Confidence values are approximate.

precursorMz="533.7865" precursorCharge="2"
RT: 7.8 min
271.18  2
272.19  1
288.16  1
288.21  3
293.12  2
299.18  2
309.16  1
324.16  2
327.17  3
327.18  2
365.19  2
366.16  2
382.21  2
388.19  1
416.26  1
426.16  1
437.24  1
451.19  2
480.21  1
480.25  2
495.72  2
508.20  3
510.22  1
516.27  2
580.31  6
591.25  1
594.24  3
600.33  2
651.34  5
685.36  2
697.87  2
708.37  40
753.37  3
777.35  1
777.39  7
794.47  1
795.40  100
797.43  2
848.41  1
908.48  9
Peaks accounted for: 580.31 = y4, 651.34 = y5, 708.37 = y6, 777.39 = y7-18, 795.40 = y7, 908.48 = y8
Best hit: ASISGAYELR
P(correct): 0.99
Modifications: none
Formula: C46H75N13O16
Precursor error: +12.2 ppm
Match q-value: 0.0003
Neutral mass: 1065.558 Da

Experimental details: The digesting enzyme was trypsin.